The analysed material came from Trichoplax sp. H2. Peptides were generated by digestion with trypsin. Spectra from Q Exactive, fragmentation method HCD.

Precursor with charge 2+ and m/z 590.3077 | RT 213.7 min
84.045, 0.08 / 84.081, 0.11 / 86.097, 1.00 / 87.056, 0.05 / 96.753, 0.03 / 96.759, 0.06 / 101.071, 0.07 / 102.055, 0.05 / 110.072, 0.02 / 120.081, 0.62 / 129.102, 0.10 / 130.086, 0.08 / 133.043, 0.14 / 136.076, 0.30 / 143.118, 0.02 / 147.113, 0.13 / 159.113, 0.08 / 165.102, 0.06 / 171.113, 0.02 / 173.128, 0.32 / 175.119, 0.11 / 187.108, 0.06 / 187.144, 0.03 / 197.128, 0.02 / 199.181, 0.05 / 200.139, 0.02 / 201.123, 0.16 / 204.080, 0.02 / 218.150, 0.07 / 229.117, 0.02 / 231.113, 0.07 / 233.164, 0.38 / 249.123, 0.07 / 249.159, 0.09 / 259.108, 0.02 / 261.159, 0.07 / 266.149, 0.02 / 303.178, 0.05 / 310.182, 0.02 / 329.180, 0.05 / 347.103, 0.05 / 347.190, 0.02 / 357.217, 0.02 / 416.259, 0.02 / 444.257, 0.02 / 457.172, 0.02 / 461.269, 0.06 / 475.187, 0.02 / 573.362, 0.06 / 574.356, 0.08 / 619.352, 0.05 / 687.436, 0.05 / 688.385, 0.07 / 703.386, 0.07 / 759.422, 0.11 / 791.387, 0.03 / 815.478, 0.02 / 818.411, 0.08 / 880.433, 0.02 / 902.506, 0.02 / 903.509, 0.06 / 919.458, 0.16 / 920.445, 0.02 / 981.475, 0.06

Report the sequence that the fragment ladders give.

The neutral mass of the precursor (m/z 590.3077, 2+) is 1178.601 Da.

y series, C-terminal residue first, counted from water plus a proton (19.018):
y1 147.113: +128.095 = K
y2 218.150: +71.037 = A
y3 347.190: +129.040 = E
y5 573.362: +226.172 = possibly L/I + L/I
y6 688.385: +115.023 = D
y7 759.422: +71.037 = A
y8 919.458: +160.036 = C(+57.02)
MH+ exceeds the last y ion by 260.15, corresponding to a gap that fits F + L/I (order open)

These singly charged ions give only part of the sequence: [260.15]C(+57.02)AD[226.172]EAK.

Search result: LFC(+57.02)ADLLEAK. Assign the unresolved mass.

LF weighs 260.152, for the gap of 260.15.
LL weighs 226.168, for the gap of 226.172.
The peptide's calculated mass is 1178.601 Da.

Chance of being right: 99%
Peak assignments:
m/z 84.045: imm E-H2O
m/z 84.081: imm K-NH3
m/z 86.097: imm L/I
m/z 102.055: imm E
m/z 120.081: imm F
m/z 129.102: y1-H2O
m/z 130.086: y1-NH3
m/z 133.043: imm C(cam)
m/z 147.113: y1
m/z 200.139: y2-H2O
m/z 201.123: y2-NH3
m/z 218.150: y2
m/z 229.117: internal DL
m/z 233.164: a2
m/z 261.159: b2
m/z 329.180: y3-H2O
m/z 347.103: internal C(+57.02)AD
m/z 347.190: y3
m/z 573.362: y5
m/z 688.385: y6
m/z 759.422: y7
m/z 919.458: y8
Looks chimeric with: SLYDTWLQR, charge 2, m/z 591.30; its peaks: y1 175.119, y2 303.178, y3 416.259, y5 703.386, y6 818.411, y7 981.475